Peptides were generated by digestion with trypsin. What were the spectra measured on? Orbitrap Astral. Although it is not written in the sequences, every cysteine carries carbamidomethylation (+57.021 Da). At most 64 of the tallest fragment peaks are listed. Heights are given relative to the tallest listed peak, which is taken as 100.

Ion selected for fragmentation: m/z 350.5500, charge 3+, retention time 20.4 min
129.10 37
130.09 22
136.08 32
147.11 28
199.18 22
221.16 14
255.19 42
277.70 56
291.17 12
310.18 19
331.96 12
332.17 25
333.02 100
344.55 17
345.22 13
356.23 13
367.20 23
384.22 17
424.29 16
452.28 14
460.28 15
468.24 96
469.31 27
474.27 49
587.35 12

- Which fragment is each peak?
  y1-18 129.10
y1-17 130.09
imm Y 136.08
y1 147.11
y5^2 291.17
y2 310.18
prec-18^3 344.55
b3 356.23
y3 367.20
b4-17 452.28
y4 468.24
b4 469.31

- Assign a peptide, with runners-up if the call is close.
  - LKNLLTGYK [99%]

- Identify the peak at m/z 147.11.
  It is y1 at m/z 147.11: the last residue (K), charge 1+.